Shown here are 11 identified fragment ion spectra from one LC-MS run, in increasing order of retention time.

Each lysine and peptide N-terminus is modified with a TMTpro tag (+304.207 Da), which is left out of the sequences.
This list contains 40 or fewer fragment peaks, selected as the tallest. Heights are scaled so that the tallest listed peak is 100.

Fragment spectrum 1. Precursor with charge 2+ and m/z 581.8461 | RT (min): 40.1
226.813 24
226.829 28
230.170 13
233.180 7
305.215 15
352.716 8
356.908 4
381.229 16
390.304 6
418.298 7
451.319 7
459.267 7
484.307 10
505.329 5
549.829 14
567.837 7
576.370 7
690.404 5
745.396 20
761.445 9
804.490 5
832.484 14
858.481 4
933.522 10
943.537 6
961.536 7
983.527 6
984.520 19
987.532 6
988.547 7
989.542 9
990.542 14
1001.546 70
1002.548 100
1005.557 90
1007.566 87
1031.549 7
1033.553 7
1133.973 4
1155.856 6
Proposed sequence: ISAQGAVGR, 90%
Taxon: Bdellovibrio bacteriovorus
Marked peaks: whole tag at 305.215, a1+ at 390.304, b1+ at 418.298, y5+ at 459.267, b2+ at 505.329, b3+ at 576.370, y8+ at 745.396, b5+ at 761.445, a6+ at 804.490, b6+ at 832.484

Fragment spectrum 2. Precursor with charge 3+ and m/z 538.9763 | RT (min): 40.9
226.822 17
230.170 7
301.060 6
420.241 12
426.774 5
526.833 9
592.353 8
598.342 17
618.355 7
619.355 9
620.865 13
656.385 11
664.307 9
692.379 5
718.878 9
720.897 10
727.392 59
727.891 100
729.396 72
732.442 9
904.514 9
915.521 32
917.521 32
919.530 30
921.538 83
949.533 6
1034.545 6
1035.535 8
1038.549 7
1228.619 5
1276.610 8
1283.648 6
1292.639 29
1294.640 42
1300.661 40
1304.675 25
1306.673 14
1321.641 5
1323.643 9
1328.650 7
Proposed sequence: DKVTMGAER, 90%
Taxon: Bdellovibrio bacteriovorus
Marked peaks: b1+ at 420.241, b2++ at 426.774, b4++ at 526.833, b5++ at 592.353, y8++ at 598.342, b6++ at 620.865, b7++ at 656.385, y6+ at 664.307, b8++ at 720.897

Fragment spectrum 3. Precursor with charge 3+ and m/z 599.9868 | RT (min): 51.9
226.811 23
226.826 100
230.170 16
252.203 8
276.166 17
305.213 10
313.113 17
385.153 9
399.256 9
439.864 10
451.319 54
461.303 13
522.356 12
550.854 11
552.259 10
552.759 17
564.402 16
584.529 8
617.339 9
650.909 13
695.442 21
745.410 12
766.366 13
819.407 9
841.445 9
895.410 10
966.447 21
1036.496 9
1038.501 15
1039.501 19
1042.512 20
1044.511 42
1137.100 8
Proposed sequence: SMGADEAHMIK, 99%
Taxon: Bdellovibrio bacteriovorus
Marked peaks: whole tag at 305.213, y1+ at 451.319, b8++ at 552.259, y2+ at 564.402, y3+ at 695.442, b5+ at 766.366, b6+ at 895.410, b7+ at 966.447

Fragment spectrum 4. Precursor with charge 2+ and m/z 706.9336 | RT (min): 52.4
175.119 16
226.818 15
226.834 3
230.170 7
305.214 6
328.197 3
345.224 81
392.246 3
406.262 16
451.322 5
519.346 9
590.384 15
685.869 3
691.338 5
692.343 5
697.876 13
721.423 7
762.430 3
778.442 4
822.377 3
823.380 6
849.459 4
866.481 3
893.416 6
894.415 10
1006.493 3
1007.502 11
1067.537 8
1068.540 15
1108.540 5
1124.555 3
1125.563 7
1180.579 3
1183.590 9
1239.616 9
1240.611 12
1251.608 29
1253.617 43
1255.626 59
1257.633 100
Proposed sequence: SIQESIK, 90%
Taxon: Bdellovibrio bacteriovorus
Marked peaks: whole tag at 305.214, b1+ at 392.246, y1+ at 451.322, b4+ at 762.430, b5+ at 849.459
Probable second peptide in the scan: TIAMGSSDGLR, 2+, precursor 706.38. Ions: y1+ at 175.119, y3+ at 345.224, b2+ at 519.346, b3+ at 590.384, y7+ at 691.338, b4+ at 721.423, b5+ at 778.442, y8+ at 822.377, y9+ at 893.416, y10+ at 1006.493, b8+ at 1067.537, b9+ at 1124.555

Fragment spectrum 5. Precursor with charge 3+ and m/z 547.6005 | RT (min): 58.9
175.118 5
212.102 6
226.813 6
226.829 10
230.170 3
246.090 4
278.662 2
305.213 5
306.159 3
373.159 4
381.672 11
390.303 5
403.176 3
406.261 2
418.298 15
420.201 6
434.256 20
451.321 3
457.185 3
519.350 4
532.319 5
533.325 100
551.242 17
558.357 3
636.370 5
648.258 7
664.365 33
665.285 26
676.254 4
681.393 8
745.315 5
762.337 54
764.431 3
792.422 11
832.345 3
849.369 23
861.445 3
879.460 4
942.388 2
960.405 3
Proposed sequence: IDMQSPNMNMR, 99%
Taxon: Bdellovibrio bacteriovorus
Marked peaks: y1+ at 175.118, int(PN) at 212.102, int(NM) at 246.090, whole tag at 305.213, y2+ at 306.159, y6-NH3++ at 373.159, y6++ at 381.672, a1+ at 390.303, y3-NH3+ at 403.176, b1+ at 418.298, y3+ at 420.201, int(PNMN) at 457.185, b2+ at 533.325, y4+ at 551.242, a3+ at 636.370, y5-NH3+ at 648.258, b3+ at 664.365, y5+ at 665.285, y6-NH3+ at 745.315, y6+ at 762.337, a4+ at 764.431, b4+ at 792.422, y7-NH3+ at 832.345, y7+ at 849.369, b5-H2O+ at 861.445, b5+ at 879.460, y8-NH3+ at 960.405

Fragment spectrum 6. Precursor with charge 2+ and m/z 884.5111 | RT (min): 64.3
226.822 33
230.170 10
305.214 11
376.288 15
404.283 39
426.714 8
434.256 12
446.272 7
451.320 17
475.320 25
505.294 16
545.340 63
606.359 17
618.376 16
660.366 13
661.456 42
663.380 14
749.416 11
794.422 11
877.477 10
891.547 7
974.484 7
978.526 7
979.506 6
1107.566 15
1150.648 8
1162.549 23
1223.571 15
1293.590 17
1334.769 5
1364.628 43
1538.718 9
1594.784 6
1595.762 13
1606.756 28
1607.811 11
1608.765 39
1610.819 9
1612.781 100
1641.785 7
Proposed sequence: EAIMQTEPLK, 99%
Taxon: Bdellovibrio bacteriovorus
Marked peaks: whole tag at 305.214, b1+ at 434.256, y1+ at 451.320, b2+ at 505.294, b3+ at 618.376, y3+ at 661.456, b4+ at 749.416, b5+ at 877.477, y5+ at 891.547, b6+ at 978.526, b7+ at 1107.566, y7+ at 1150.648, y9+ at 1334.769
Probable second peptide in the scan: VAMGMGQEDVSALR, 2+, precursor 884.46. Ions: y4+ at 446.272, b2+ at 475.320, y5+ at 545.340, b3+ at 606.359, y6+ at 660.366, b4+ at 663.380, b5+ at 794.422, y9+ at 974.484, b7+ at 979.506, y11+ at 1162.549, b9+ at 1223.571, y12+ at 1293.590, y13+ at 1364.628

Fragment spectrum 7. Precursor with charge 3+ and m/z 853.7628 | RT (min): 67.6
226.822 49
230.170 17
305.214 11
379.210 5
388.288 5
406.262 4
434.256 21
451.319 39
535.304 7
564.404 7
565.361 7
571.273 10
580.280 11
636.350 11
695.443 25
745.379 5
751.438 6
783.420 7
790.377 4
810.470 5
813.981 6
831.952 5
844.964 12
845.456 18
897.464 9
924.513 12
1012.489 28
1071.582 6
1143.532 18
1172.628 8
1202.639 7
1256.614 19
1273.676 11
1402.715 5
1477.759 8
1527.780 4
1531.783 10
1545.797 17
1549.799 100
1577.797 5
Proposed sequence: HTVDADESWYQTAWNK, 90%
Taxon: Bdellovibrio bacteriovorus
Marked peaks: whole tag at 305.214, b4++ at 379.210, y1+ at 451.319, y2+ at 565.361, b8-H2O++ at 571.273, b8++ at 580.280, y3+ at 751.438

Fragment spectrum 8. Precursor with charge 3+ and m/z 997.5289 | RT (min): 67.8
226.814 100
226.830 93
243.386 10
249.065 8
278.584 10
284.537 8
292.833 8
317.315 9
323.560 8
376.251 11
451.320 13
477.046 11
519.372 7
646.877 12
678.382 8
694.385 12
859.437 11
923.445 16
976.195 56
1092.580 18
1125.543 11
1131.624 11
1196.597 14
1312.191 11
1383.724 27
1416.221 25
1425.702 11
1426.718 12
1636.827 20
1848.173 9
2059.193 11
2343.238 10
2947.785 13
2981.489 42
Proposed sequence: AM[Oxidation]GLDDKPITQASTNEASIFTR, 90%
Taxon: Bdellovibrio bacteriovorus
Marked peaks: b1+ at 376.251, b7++ at 678.382, y6+ at 694.385, b6+ at 923.445, precursor-CH4SO+++ at 976.195, y10+ at 1125.543, y11+ at 1196.597, y13+ at 1425.702

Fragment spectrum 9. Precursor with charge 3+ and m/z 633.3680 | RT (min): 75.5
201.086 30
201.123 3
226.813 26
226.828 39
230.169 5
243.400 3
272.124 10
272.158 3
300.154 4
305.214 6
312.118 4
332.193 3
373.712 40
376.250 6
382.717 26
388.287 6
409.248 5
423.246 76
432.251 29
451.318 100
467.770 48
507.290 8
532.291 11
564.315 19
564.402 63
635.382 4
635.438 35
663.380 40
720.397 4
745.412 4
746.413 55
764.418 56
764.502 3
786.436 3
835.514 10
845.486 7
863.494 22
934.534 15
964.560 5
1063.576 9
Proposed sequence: AMGVTVAEAEALK, 99%
Marked peaks: int(AE) at 201.086, int(VT) at 201.123, int(AEA) at 272.124, int(TVA) at 272.158, int(VAE) at 300.154, whole tag at 305.214, b1+ at 376.250, y1+ at 451.318, b2+ at 507.290, b3+ at 564.315, y2+ at 564.402, a4+ at 635.382, y3+ at 635.438, b4+ at 663.380, b5-H2O+ at 746.413, y5+ at 835.514, b6-H2O+ at 845.486, b6+ at 863.494, b7+ at 934.534, y6+ at 964.560, b8+ at 1063.576

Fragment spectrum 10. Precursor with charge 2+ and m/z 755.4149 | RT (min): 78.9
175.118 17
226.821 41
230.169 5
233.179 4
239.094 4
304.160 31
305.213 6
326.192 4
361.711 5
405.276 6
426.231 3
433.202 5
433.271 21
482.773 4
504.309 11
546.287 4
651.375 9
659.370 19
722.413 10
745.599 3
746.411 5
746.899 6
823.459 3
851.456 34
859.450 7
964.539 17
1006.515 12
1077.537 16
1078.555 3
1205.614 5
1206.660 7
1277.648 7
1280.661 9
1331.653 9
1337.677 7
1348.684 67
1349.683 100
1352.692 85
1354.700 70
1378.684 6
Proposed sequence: QAFAELLEER, 99%
Taxon: Bdellovibrio bacteriovorus
Marked peaks: y1+ at 175.118, y2+ at 304.160, whole tag at 305.213, a1+ at 405.276, y3+ at 433.202, b1+ at 433.271, b2+ at 504.309, y4+ at 546.287, b3+ at 651.375, y5+ at 659.370, b4+ at 722.413, precursor-H2O++ at 746.411, precursor-NH3++ at 746.899, a5+ at 823.459, b5+ at 851.456, y7+ at 859.450, b6+ at 964.539, y8+ at 1006.515, b8+ at 1206.660

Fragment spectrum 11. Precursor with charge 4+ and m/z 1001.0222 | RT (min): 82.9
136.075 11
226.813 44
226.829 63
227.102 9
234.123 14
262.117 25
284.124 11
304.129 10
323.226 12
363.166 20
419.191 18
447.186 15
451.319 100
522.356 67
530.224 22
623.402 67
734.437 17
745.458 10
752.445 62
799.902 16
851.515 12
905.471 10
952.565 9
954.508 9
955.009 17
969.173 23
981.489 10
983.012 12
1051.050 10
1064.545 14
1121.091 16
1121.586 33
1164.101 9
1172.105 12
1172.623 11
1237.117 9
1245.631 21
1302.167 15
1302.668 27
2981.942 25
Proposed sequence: NFTPDLLTDQTSAHDPLVGYIPEGYTVETAK, 90%
Taxon: Bdellovibrio bacteriovorus
Marked peaks: Y immonium at 136.075, int(PE) at 227.102, int(PEG) at 284.124, int(PEGY) at 447.186, y1+ at 451.319, y2+ at 522.356, y3+ at 623.402, y4-H2O+ at 734.437, y4+ at 752.445, y5+ at 851.515, y6+ at 952.565, b19++ at 1164.101, b20-NH3++ at 1237.117, b20++ at 1245.631, b21++ at 1302.167, b21++ isotope at 1302.668

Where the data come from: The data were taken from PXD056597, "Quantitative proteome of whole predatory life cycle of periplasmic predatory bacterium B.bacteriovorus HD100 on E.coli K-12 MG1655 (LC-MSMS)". The sample was sourced from Bdellovibrio bacteriovorus HD100. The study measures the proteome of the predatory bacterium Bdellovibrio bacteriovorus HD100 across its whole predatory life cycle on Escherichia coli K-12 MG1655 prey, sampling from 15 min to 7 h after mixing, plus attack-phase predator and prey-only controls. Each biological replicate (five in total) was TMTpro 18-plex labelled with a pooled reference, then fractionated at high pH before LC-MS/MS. The peptides come from proteins digested with trypsin. MS used: Orbitrap Fusion Lumos.